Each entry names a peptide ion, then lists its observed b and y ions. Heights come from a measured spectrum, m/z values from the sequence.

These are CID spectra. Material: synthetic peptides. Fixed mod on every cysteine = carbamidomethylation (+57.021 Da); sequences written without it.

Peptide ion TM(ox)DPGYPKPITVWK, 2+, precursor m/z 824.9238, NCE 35
249.090 1 b2
333.192 4 y2
364.117 3 b3
432.261 1 y3
436.274 1 y7++
461.170 1 b4
502.231 1 b9++
518.192 1 b5
533.308 3 y4
566.332 2 y9++
594.842 2 y10++
609.297 1 b11++
643.369 100 y11++
646.392 1 y5
658.831 1 b12++
681.255 13 b6
700.882 5 y12++
743.445 7 y6
751.871 2 b13++
774.400 1 y13++
778.308 1 b7
871.540 1 y7
906.403 1 b8
968.593 19 y8
1003.455 1 b9
1116.539 1 b10
1131.656 1 y9
1188.678 1 y10
1217.587 1 b11
1285.730 11 y11
1316.656 5 b12
1400.757 1 y12
1502.735 3 b13

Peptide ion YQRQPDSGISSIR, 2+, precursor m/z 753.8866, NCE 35
288.203 1 y2
292.129 3 b2
360.206 1 y7++
375.235 1 y3
438.204 1 b7++
448.230 12 b3
462.267 3 y4
466.246 1 y9++
466.715 1 b8++
523.257 1 b9++
530.275 1 y10++
566.773 1 b10++
575.351 1 y5
576.289 7 b4
608.326 6 y11++
610.289 1 b11++
632.373 3 y6
672.355 2 y12++
673.342 1 b5
719.405 100 y7
788.369 87 b6
834.432 3 y8
875.401 2 b7
931.484 34 y9
932.422 11 b8
1045.506 6 b9
1059.543 12 y10
1132.538 2 b10
1215.644 1 y11
1219.570 3 b11
1332.654 7 b12
1343.703 1 y12

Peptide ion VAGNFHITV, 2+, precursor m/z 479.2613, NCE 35
171.113 23 b2
219.134 11 y2
228.134 2 b3
235.142 1 y4++
308.676 1 y5++
332.218 2 y3
342.177 4 b4
365.698 1 y6++
370.198 2 b7++
394.208 8 y7++
420.722 29 b8++
429.727 9 y8++
469.277 8 y4
489.246 1 b5
616.345 9 y5
626.305 6 b6
730.388 5 y6
739.389 17 b7
787.410 100 y7
840.436 15 b8
858.447 23 y8

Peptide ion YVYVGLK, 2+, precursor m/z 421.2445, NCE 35
147.113 1 y1
260.197 1 y2
263.139 29 b2
290.179 1 y5++
317.218 3 y3
339.713 1 y6++
416.287 3 y4
426.202 1 b3
525.271 1 b4
579.350 100 y5
582.292 1 b5
678.419 4 y6
695.376 1 b6

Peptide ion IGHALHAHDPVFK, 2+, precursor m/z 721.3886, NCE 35
294.181 12 y2
308.172 4 b3
315.180 1 b6++
371.698 1 y6++
379.209 6 b4
393.250 1 y3
407.216 1 y7++
419.228 1 b8++
475.746 1 y8++
476.741 3 b9++
490.302 80 y4
492.293 10 b5
525.267 2 b10++
532.288 1 y9++
567.806 2 y10++
574.802 14 b11++
605.329 6 y5
629.352 11 b6
636.336 17 y11++
648.336 26 b12++
664.847 3 y12++
700.389 11 b7
742.388 8 y6
813.425 11 y7
837.448 8 b8
950.484 19 y8
952.475 100 b9
1049.528 1 b10
1063.568 8 y9
1134.605 5 y10
1148.596 12 b11
1271.664 1 y11
1295.664 4 b12
1328.686 1 y12

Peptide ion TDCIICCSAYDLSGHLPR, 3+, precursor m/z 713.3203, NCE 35
217.082 2 b2
272.172 4 y2
290.172 1 y5++
377.113 11 b3
385.256 3 y3
390.230 2 y7++
447.743 1 y8++
490.197 12 b4
522.315 1 y4
529.275 7 y9++
564.793 3 y10++
579.336 7 y5
603.281 16 b5
608.309 12 y11++
666.368 3 y6
688.325 26 y12++
763.311 5 b6
768.340 100 y13++
779.452 2 y7
824.882 74 y14++
877.353 4 b15++
881.424 55 y15++
894.479 1 y8
923.342 4 b7
933.895 3 b16++
961.440 58 y16++
1010.374 1 b8
1018.953 2 y17++
1057.542 14 y9
1081.411 1 b9
1128.580 1 y10
1215.612 4 y11
1244.474 1 b10
1359.501 1 b11

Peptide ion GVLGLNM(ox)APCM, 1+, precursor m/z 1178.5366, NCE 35
407.142 23 y3
440.287 4 b5
478.179 8 y4
554.330 3 b6
625.214 19 y5
701.365 8 b7
739.257 100 y6
772.402 49 b8
852.341 6 y7
869.455 4 b9
909.363 17 y8
1022.447 50 y9
1029.486 8 b10
1121.515 1 y10

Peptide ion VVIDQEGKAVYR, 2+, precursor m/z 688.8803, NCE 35
199.144 4 b2
312.228 2 b3
338.182 16 y2
347.206 2 y6++
411.727 3 y7++
427.255 8 b4
435.240 1 b8++
437.251 10 y3
475.756 11 y8++
508.288 39 y4
520.293 2 b10++
533.270 35 y9++
555.314 3 b5
589.812 100 y10++
601.824 4 b11++
636.383 12 y5
639.346 12 y11++
693.404 12 y6
741.378 2 b7
822.447 25 y7
869.473 6 b8
940.510 8 b9
950.505 26 y8
1039.578 5 b10
1065.532 28 y9
1178.616 19 y10
1202.642 8 b11

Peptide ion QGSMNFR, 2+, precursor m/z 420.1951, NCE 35
175.119 23 y1
186.087 5 b2
273.119 3 b3
284.139 8 y4++
322.187 100 y2
327.655 23 y5++
356.166 7 y6++
436.230 69 y3
518.203 5 b5
567.271 15 y4
654.303 13 y5
665.271 4 b6
711.324 21 y6

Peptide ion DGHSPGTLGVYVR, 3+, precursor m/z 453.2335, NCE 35
137.597 1 y2++
173.056 1 b2
175.119 2 y1
199.077 1 b4++
219.129 2 y3++
247.603 1 b5++
268.663 8 y4++
274.187 8 y2
276.114 1 b6++
297.174 9 y5++
310.115 1 b3
326.638 4 b7++
353.716 18 y6++
383.180 51 b8++
397.147 2 b4
404.240 3 y7++
411.691 28 b9++
432.751 12 y8++
437.251 68 y3
461.225 10 b10++
481.277 1 y9++
494.199 1 b5
524.793 2 y10++
536.319 22 y4
542.757 7 b11++
551.221 5 b6
593.322 100 y11++
593.341 100 y5
652.269 14 b7
706.425 3 y6
765.353 9 b8
807.472 1 y7
822.374 8 b9
864.494 1 y8
921.442 1 b10
961.547 1 y9
1048.579 1 y10
1084.506 1 b11

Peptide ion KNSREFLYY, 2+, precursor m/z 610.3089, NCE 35
182.081 2 y1
243.145 1 b2
308.164 1 b5++
330.177 1 b3
345.145 21 y2
381.698 1 b6++
438.240 16 b7++
445.724 1 y6++
458.229 1 y3
486.278 2 b4
519.772 100 b8++
546.261 1 y8++
605.297 1 y4
615.321 1 b5
734.340 1 y5
762.389 7 b6
875.473 34 b7
890.441 1 y6
977.473 6 y7
1038.537 6 b8
1091.516 23 y8